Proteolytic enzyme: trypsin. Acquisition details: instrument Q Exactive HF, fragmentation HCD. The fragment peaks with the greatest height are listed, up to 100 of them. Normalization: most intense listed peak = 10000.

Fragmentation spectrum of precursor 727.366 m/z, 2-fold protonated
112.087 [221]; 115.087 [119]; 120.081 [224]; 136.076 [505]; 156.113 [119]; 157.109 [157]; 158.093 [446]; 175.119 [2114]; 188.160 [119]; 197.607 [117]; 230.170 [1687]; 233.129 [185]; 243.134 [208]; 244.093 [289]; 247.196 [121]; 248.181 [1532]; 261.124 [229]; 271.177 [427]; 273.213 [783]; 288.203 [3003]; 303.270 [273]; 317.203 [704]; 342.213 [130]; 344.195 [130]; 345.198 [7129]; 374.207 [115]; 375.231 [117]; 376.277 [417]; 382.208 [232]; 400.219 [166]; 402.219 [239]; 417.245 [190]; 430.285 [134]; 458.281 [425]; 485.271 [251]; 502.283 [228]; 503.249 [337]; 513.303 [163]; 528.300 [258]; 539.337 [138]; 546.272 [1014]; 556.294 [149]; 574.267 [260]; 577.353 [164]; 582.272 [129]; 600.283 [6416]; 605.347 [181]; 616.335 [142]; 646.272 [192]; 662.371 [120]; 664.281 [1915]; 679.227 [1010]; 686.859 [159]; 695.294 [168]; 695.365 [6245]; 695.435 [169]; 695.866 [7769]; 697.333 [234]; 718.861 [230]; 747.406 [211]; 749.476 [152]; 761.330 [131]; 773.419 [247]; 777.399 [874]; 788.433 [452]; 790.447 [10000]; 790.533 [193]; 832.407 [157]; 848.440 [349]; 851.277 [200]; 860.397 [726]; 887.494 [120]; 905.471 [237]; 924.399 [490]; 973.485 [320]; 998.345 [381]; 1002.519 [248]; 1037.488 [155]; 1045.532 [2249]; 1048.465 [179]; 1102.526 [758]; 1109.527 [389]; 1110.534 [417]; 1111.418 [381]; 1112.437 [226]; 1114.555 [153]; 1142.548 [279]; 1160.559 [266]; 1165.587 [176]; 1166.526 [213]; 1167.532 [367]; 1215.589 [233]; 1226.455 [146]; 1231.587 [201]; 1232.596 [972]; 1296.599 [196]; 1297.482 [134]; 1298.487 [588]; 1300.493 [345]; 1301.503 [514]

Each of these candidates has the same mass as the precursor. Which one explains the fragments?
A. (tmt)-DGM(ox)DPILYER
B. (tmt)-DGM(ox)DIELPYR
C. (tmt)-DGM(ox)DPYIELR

Final answer: C, (tmt)-DGM(ox)DPYIELR.

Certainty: very high
Peak labels:
112.087	Imm-R-NH3
136.076	Imm-Y
157.109	y1-H2O
158.093	y1-NH3
175.119	y1
230.170	tag ion
271.177	y2-NH3
288.203	y2
317.203	a1
345.198	b1
374.207	int PYI
400.219	y3-NH3
402.219	b2
417.245	y3
503.249	int PYIE
513.303	y4-NH3
600.283	b4-CH4SO
616.335	int PYIEL
646.272	b4-H2O
664.281	b4
695.365	p-CH4SO 2+
695.866	p-CH4SO 2+ isotope
697.333	b5-CH4SO
761.330	b5
773.419	y6-NH3
790.447	y6
860.397	b6-CH4SO
905.471	y7
924.399	b6
973.485	b7-CH4SO
1037.488	b7
1045.532	y9-CH4SO
1102.526	b8-CH4SO
1109.527	y9
1110.534	y9 isotope
1166.526	b8